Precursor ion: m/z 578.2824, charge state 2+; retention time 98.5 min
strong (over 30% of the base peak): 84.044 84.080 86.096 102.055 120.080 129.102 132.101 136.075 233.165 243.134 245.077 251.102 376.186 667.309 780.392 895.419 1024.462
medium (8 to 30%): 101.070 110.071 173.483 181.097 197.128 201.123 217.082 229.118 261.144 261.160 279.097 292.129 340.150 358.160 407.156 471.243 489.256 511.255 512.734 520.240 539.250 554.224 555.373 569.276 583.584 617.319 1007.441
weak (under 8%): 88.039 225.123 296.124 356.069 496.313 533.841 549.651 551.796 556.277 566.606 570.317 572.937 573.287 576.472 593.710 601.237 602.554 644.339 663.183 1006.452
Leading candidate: FLDYQLDEL
Reliability: firm
Modified residues: none
Formula: C54H78N10O18
Error: +0.6 ppm
Explained intensity: 77%
Organism: Homo sapiens
Labelled peaks:
| m/z | ion |
|---|---|
| 84.044 | immonium E-H2O |
| 86.096 | immonium L/I |
| 88.039 | immonium D |
| 101.070 | immonium Q |
| 102.055 | immonium E |
| 120.080 | immonium F |
| 132.101 | y1+ |
| 136.075 | immonium Y |
| 201.123 | internal LD-CO |
| 217.082 | internal DE-CO |
| 229.118 | internal LD |
| 233.165 | a2+ |
| 243.134 | y2-H2O+ |
| 245.077 | internal DE |
| 251.102 | internal DY-CO |
| 261.144 | y2+ |
| 261.160 | b2+ |
| 279.097 | internal DY |
| 292.129 | internal YQ |
| 358.160 | y3-H2O+ |
| 376.186 | b3+ |
| 407.156 | internal DYQ |
| 471.243 | y4-H2O+ |
| 489.256 | y4+ |
| 511.255 | a4+ |
| 520.240 | internal LDYQ |
| 539.250 | b4+ |
| 569.276 | precursor-H2O++ |
| 617.319 | y5+ |
| 667.309 | b5+ |
| 780.392 | b6+ |
| 895.419 | b7+ |
| 1006.452 | b8-H2O+ |
| 1007.441 | b8-NH3+ |
| 1024.462 | b8+ |

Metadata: Species sampled: Homo sapiens. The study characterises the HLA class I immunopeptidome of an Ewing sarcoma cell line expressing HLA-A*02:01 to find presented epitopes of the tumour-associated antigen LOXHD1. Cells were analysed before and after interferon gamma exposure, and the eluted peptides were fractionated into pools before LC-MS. Take into account that no protease digestion was applied to these peptides. Setup: Orbitrap Fusion, HCD.